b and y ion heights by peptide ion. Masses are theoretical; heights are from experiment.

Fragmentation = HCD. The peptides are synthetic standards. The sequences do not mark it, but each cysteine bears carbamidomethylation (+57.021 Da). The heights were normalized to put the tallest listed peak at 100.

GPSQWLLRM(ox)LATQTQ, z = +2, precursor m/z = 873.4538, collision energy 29
147.0764	39	y1
155.0815	10	b2
242.1135	7	b3
248.1241	100	y2
370.1721	13	b4
376.1827	17	y3
477.2303	21	y4
543.2817	8	b9^2
548.2675	9	y5
556.2514	9	b5
599.8237	9	b10^2
635.3423	15	b11^2
661.3515	2	y6
669.3355	10	b6
685.8661	11	b12^2
749.8954	10	b13^2
782.4196	11	b7
800.4193	14	b14^2
808.3869	1	y7
938.5207	14	b8
964.4880	16	y8
1077.5721	15	y9
1085.5560	10	b9
1190.6561	14	y10
1198.6401	32	b10
1269.6772	54	b11
1370.7250	32	b12
1376.7355	11	y11
1498.7834	24	b13
1504.7941	1	y12
1591.8260	2	y13
1599.8312	5	b14

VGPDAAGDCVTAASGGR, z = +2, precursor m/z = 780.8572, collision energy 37
157.0972	2	b2
175.1190	6	y1
232.1404	2	y2
254.1499	2	b3
289.1619	7	y3
369.1768	6	b4
376.1939	13	y4
440.2140	4	b5
447.2310	14	y5
511.2511	3	b6
518.2681	18	y6
619.3158	35	y7
683.2995	1	b8
702.8123	6	y15^2
718.3842	17	y8
731.3230	2	y16^2
843.3301	1	b9
878.4149	51	y9
993.4418	20	y10
1050.4633	100	y11
1121.5004	71	y12
1192.5375	29	y13
1307.5645	13	y14
1404.6172	2	y15
1461.6387	2	y16

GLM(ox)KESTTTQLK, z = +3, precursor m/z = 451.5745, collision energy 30
147.1128	45	y1
171.1128	49	b2
260.1969	38	y2
295.6790	6	y5^2
318.1482	13	b3
388.2554	15	y3
446.2432	7	b4
489.3031	87	y4
518.2877	22	y9^2
547.2634	2	b10^2
575.2858	14	b5
590.3508	100	y5
591.8054	77	y10^2
662.3178	14	b6
691.3985	26	y6
763.3655	2	b7
778.4305	33	y7
907.4731	39	y8
1035.5681	4	y9

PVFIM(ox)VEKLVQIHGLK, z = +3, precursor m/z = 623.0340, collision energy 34
147.1128	100	y1
159.1128	13	y3^2
197.1284	81	b2
260.1969	22	y2
317.2183	32	y3
344.1969	32	b3
454.2773	38	y4
454.2898	38	y8^2
604.3163	25	b5
695.4199	27	y6
703.3848	16	b6
705.9105	33	y12^2
762.4525	31	y13^2
794.4883	40	y7
835.9868	74	y14^2
885.5209	33	y15^2
907.5724	35	y8
1035.6674	22	y9
1164.7100	11	y10

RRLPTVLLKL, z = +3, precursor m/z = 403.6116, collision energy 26
132.1019	18	y1
157.1084	1	b2^2
213.6504	1	b3^2
260.1969	7	y2
312.7007	1	b5^2
313.2095	1	b2
362.2348	7	b6^2
373.2809	1	y3
392.2706	2	y7^2
418.7769	57	b7^2
475.3189	100	b8^2
486.3650	1	y4
539.3664	72	b9^2
585.4334	1	y5
686.4811	1	y6
723.4624	1	b6
783.5339	1	y7
836.5465	5	b7
949.6306	2	b8

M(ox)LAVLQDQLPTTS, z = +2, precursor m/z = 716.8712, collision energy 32
106.0499	2	y1
207.0975	33	y2
261.1267	43	b2
308.1452	8	y3
332.1638	45	b3
405.1980	100	y4
431.2323	32	b4
518.2820	9	y5
544.3163	17	b5
646.3406	1	y6
672.3749	10	b6
787.4019	9	b7
915.4604	17	b8
1028.5444	13	b9

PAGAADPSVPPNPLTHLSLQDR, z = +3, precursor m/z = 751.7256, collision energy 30
169.0972	9	b2
175.1190	5	y1
226.1186	8	b3
266.1479	2	y4^2
297.1557	11	b4
368.1928	9	b5
434.7354	3	y7^2
483.2198	33	b6
485.2592	3	y8^2
580.2725	2	b7
590.3276	6	y10^2
618.3206	8	y5
647.3491	1	y11^2
667.3046	3	b8
695.8755	5	y12^2
731.4046	5	y6
744.4019	100	y13^2
761.8860	3	b16^2
766.3730	12	b9
793.9361	4	y14^2
868.4636	7	y7
885.9785	33	y16^2
943.4919	5	y17^2
969.5112	8	y8
979.0105	4	y18^2
1043.0398	3	y20^2
1074.5215	4	b12
1078.5583	2	y21^2
1179.6481	7	y10
1390.7438	5	y12
1487.7965	8	y13